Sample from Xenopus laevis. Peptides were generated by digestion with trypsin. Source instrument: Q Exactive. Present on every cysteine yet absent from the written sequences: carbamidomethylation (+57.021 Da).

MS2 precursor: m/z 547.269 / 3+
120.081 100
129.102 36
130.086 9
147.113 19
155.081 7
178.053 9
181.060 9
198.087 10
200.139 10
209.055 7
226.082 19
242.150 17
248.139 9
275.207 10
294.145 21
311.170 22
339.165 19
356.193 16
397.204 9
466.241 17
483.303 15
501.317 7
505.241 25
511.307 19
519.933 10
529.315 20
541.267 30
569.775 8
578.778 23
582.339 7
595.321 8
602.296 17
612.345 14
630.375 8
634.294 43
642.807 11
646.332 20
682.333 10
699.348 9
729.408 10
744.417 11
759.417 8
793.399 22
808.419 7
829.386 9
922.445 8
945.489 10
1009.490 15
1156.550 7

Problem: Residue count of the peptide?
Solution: 13 residues.

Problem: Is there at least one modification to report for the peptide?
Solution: Yes, this peptide carries oxidation on M10.

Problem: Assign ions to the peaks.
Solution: 120.081 immonium F; 634.294 y10-NH3^2; 129.102 y1-H2O; 541.267 precursor-H2O^3; 505.241 y8^2; 578.778 y9^2; 793.399 y6; 646.332 y5; 226.082 b2-NH3; 147.113 y1; 339.165 b3-NH3; 242.150 int IQ; 466.241 b4-H2O; 356.193 b3; 1009.490 y8; 642.807 y10^2; 729.408 y6-CH4SO; 275.207 y2; 397.204 y6^2; 130.086 y1-NH3; 829.386 b7-H2O; 699.348 y11^2; 922.445 y7; 569.775 y9-H2O^2; 582.339 y5-CH4SO; 1156.550 y9

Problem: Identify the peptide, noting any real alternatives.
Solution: QNIQFSEFSM(ox)HKK - very strong

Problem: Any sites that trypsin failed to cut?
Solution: The enzyme failed to cut after K12, giving a count of 1.